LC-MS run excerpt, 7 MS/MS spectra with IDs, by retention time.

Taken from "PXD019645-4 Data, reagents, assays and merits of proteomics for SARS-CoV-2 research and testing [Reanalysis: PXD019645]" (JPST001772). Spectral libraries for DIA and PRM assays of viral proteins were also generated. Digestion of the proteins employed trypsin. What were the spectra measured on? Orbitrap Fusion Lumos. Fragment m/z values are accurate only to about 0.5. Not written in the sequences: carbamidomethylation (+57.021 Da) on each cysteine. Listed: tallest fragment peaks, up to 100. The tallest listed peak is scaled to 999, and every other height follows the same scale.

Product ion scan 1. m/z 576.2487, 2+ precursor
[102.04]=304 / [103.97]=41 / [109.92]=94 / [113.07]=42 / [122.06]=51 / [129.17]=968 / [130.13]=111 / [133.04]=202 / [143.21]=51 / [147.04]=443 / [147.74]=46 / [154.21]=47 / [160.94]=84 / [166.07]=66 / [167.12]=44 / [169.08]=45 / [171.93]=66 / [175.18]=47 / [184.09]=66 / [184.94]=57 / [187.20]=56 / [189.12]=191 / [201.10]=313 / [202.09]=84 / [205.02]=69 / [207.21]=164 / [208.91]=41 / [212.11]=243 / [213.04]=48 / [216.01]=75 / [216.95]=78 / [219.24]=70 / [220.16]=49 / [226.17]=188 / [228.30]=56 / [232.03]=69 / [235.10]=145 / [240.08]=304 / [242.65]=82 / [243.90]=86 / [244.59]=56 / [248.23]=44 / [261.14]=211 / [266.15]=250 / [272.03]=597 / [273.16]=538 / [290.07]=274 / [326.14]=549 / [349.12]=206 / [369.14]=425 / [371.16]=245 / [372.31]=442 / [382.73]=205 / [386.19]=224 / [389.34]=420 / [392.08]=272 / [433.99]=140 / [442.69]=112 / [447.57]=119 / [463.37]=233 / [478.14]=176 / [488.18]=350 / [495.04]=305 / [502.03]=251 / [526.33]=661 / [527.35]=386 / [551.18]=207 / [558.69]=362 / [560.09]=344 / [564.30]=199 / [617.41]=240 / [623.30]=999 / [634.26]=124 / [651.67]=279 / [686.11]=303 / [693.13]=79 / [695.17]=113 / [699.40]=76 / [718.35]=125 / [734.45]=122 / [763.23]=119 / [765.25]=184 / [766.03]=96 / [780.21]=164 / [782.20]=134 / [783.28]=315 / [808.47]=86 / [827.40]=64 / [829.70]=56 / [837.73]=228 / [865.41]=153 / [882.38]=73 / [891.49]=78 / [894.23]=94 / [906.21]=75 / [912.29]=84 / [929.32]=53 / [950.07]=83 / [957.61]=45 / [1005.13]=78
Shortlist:
* (-17.03)-QGAECPHQNK (99%)
Peaks accounted for: {"immonium H": 109.92, "y1-H2O": 129.17, "y1": 147.04, "b2": 169.08, "a3": 212.11, "b3": 240.08, "y2": 261.14, "b4": 369.14, "y3-H2O": 371.16, "y3": 389.34, "y4": 526.33, "y5": 623.30, "b7": 763.23, "y6": 783.28, "b8": 891.49, "y7": 912.29}

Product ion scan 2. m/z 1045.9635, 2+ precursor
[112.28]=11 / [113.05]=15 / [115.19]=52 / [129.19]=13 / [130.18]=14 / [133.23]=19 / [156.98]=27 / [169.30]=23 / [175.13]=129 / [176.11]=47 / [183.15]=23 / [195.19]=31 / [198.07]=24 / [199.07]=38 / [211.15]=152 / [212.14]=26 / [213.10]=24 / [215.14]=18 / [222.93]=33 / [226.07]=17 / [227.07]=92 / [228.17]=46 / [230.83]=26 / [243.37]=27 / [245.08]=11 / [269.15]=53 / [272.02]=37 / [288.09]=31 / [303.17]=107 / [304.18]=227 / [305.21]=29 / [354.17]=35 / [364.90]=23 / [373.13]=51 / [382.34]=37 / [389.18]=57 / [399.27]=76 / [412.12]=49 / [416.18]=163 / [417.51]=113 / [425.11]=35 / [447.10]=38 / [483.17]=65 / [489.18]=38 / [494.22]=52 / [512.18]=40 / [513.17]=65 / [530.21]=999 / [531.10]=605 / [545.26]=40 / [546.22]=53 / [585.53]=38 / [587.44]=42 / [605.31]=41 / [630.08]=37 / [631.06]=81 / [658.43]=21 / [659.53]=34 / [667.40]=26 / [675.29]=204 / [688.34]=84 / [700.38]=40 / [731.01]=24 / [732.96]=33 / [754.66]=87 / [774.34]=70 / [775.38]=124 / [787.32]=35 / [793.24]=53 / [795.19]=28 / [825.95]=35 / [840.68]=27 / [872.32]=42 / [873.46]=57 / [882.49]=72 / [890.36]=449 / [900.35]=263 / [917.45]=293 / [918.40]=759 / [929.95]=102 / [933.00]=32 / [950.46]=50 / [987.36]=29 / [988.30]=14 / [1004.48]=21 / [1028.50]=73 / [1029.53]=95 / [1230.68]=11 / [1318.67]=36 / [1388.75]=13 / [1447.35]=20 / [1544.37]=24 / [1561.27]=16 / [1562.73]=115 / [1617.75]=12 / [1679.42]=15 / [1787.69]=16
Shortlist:
* ARPSPGHCLPEDEDPEER (90%)
Peaks accounted for: {"y1": 175.13, "b2-NH3": 211.15, "y2": 304.18, "b4": 412.12, "y3-NH3": 416.18, "y4-H2O": 512.18, "y4-NH3": 513.17, "y4": 530.21, "a7": 675.29, "y6": 774.34, "y7-NH3": 872.32, "b16": 1787.69}

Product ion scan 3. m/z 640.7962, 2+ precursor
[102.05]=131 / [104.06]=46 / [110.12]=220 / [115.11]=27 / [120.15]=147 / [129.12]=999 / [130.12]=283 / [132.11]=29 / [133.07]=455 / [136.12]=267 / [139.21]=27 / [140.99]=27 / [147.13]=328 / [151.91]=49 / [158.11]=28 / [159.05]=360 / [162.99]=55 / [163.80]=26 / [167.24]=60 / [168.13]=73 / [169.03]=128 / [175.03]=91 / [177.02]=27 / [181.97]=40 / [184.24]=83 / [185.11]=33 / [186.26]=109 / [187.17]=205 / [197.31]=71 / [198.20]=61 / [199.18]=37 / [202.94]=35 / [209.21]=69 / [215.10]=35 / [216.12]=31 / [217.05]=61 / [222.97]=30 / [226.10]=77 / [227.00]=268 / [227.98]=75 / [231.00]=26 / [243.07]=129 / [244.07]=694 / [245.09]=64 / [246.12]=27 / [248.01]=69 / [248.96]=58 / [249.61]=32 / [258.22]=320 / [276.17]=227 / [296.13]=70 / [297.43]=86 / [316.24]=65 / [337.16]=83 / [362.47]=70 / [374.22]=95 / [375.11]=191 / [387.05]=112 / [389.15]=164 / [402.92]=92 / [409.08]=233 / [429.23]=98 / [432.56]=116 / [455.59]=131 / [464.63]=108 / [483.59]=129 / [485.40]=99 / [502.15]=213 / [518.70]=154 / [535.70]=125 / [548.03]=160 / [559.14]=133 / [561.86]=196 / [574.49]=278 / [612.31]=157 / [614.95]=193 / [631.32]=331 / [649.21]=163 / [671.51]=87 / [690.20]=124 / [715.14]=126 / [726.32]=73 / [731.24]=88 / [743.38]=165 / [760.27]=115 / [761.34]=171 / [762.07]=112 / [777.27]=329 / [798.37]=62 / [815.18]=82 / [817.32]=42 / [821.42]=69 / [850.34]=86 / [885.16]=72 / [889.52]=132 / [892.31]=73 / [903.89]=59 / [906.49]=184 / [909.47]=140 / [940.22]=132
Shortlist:
* DQMEKEMLEK (99%)
Peaks accounted for: {"immonium M": 104.06, "y1-H2O": 129.12, "y1": 147.13, "b2-H2O": 226.10, "b2-NH3": 227.00, "b2": 244.07, "y2": 276.17, "b3": 375.11, "y3 or y6(2+)": 389.15, "y5": 649.21, "b6": 761.34, "y6": 777.27, "b7": 892.31, "y7": 906.49}

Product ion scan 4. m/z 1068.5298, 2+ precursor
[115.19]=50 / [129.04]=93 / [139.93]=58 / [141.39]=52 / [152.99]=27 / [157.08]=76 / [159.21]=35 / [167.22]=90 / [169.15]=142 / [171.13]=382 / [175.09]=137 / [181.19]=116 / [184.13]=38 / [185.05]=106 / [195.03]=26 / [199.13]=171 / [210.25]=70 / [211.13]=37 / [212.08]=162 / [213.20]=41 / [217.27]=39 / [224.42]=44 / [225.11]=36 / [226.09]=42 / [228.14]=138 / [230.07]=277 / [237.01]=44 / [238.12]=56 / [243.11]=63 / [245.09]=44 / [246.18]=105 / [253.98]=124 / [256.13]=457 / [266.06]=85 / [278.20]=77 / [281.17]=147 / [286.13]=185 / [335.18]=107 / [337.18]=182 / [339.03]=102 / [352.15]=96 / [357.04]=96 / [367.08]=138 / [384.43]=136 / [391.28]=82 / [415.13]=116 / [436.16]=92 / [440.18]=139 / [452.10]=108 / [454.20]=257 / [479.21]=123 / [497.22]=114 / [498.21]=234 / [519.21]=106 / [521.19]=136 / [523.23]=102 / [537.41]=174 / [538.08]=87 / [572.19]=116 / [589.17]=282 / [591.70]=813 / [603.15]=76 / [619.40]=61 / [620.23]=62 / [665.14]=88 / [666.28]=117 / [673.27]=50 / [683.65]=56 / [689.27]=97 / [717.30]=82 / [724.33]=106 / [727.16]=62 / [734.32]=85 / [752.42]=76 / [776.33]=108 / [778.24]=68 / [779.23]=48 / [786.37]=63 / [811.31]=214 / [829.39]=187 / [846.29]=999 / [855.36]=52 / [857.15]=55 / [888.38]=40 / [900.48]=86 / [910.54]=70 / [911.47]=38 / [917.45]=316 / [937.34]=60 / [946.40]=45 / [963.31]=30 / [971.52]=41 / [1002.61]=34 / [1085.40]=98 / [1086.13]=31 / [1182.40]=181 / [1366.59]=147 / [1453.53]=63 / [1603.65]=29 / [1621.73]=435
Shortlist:
* QTSPTPASPSPPAAPCPFVAR (99%)
Peaks accounted for: {"y1-H2O": 157.08, "y1": 175.09, "b2-H2O": 212.08, "y2-H2O": 228.14, "b2": 230.07, "y2": 246.18, "b5-H2O": 497.22, "b5-NH3": 498.21, "y5-NH3": 572.19, "y5": 589.17, "y11(2+)": 591.70, "b7-H2O": 665.14, "b7-NH3": 666.28, "b8-H2O": 752.42, "y16(2+)": 811.31, "y7-NH3": 829.39, "y7": 846.29, "y18(2+)": 910.54, "y8": 917.45, "b10-NH3": 937.34, "y9-NH3": 971.52, "y10": 1085.40, "y11": 1182.40, "y13": 1366.59, "y14": 1453.53, "y16-H2O": 1603.65, "y16": 1621.73}

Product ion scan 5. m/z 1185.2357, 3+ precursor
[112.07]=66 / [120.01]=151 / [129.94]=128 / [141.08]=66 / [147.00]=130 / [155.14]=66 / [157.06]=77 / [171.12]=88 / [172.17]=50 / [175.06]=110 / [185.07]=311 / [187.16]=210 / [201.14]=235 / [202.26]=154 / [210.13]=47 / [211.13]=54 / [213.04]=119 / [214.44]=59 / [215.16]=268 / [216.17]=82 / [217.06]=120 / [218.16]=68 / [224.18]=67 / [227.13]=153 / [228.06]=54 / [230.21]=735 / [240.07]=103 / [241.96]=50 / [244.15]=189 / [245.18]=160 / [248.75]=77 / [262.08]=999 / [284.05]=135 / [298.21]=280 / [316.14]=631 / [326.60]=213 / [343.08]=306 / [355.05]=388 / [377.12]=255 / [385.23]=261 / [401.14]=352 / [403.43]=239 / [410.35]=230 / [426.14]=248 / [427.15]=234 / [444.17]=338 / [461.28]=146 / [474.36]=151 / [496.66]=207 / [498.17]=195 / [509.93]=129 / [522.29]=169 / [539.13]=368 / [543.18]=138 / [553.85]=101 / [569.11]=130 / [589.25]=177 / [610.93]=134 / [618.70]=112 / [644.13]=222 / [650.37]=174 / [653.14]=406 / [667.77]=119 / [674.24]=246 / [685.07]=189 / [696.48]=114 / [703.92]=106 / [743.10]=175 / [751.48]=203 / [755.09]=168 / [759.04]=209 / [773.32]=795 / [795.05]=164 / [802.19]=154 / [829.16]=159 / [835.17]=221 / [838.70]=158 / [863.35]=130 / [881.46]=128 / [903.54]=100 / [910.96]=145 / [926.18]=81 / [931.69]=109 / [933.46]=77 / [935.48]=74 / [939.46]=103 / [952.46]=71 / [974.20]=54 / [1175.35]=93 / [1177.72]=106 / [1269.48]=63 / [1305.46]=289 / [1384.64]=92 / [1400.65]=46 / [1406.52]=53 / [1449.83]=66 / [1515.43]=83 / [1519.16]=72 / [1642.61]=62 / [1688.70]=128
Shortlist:
* LSDISPIGRDPSESSFSSATLTPSSTCPSLVDSR (90%)
Peaks accounted for: {"immonium F": 120.01, "y1-H2O": 157.06, "y1": 175.06, "b2": 201.14, "y2-H2O": 244.15, "y2": 262.08, "b3": 316.14, "y3": 377.12, "a4": 401.14, "b5-H2O": 498.17, "y5": 589.25, "y12(2+)": 653.14, "y13(2+)": 703.92, "y7": 773.32, "b9": 939.46, "y12": 1305.46, "y13": 1406.52, "b16": 1688.70}

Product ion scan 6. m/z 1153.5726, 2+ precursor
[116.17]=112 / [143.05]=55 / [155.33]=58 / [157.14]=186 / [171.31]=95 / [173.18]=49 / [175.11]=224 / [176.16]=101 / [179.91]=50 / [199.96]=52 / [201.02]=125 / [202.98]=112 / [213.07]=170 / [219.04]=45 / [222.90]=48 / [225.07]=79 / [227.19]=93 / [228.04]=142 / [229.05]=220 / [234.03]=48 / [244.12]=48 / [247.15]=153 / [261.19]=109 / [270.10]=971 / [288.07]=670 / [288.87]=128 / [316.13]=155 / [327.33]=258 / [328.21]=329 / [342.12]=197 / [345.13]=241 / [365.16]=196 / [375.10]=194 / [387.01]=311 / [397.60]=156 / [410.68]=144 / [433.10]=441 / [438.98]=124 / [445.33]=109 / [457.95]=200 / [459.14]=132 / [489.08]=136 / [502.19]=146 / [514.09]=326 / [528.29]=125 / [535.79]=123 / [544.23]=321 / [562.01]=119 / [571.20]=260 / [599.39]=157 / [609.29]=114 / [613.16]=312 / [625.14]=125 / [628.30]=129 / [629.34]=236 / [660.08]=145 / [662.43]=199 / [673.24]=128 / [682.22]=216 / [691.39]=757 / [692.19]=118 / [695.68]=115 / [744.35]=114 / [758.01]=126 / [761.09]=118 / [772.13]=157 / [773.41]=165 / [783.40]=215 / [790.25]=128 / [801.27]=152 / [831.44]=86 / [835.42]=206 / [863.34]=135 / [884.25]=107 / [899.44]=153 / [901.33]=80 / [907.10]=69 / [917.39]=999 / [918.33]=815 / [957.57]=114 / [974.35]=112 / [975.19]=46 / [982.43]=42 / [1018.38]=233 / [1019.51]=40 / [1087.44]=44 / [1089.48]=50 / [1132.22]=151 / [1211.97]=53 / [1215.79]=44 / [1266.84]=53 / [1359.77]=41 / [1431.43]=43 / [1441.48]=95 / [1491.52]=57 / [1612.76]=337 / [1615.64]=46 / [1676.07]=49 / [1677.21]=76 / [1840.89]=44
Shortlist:
* SSIVEDGLM(+15.99)VQITPETMNGLR (85%)
* SSIVEDGLM(+15.99)VQITPETMNLGR (15%)
Peaks accounted for (first sequence): {"y1-H2O or b2-H2O": 157.14, "y1 or b2": 175.11, "b3-H2O or y2-H2O": 270.10, "y2 or b3": 288.07, "y3-NH3": 328.21, "y3": 345.13, "b4": 387.01, "b6-H2O": 613.16, "y6-H2O": 673.24, "y6": 691.39, "y6 13C": 692.19, "a8": 773.41, "b8-H2O": 783.40, "b8": 801.27, "y8-H2O": 899.44, "y8": 917.39, "y9": 1018.38, "b15": 1615.64}

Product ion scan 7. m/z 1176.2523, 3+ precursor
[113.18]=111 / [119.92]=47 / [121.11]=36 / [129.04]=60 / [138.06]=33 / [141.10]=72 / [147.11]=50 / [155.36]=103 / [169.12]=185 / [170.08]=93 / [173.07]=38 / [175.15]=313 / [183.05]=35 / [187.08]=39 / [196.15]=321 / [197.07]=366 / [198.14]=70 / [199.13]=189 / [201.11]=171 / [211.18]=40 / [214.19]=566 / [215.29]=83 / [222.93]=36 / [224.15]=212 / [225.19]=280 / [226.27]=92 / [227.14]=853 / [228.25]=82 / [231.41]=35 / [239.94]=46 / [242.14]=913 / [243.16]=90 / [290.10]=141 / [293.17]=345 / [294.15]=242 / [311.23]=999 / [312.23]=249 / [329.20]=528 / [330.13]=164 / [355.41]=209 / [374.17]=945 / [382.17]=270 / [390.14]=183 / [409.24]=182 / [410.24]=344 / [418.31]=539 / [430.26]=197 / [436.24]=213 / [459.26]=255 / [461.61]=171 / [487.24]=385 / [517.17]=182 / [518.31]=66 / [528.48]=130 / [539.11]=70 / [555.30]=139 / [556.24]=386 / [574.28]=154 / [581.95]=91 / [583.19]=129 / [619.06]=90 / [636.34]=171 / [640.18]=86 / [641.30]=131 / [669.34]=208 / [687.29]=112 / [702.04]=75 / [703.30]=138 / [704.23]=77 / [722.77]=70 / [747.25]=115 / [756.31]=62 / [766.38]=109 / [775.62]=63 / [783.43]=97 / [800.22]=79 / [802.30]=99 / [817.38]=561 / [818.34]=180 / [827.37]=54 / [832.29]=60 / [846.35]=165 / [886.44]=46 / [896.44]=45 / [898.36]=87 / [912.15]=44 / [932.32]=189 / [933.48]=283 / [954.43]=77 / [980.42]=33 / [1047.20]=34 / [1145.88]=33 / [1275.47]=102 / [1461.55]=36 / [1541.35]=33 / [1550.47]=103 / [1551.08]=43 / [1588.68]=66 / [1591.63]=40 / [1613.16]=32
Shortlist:
* QLSVPEFISLPVGTVENQQGQDIDDNWVKDR (99%)
Peaks accounted for: {"y1": 175.15, "a2": 214.19, "b2-H2O": 224.15, "b2-NH3": 225.19, "b2": 242.14, "y2": 290.10, "b3-H2O": 311.23, "b3": 329.20, "y6(2+)": 409.24, "b4-H2O": 410.24, "y3": 418.31, "b6-H2O": 636.34, "y17(3+)": 687.29, "y5": 703.30, "y5 13C": 704.23, "b15-H2O(2+)": 775.62, "b7-H2O": 783.43, "y6": 817.38, "y6 13C": 818.34, "b8-H2O": 896.44, "y16(2+)": 980.42, "y10": 1275.47, "y27-H2O(2+)": 1541.35, "y27(2+)": 1550.47, "y13": 1588.68}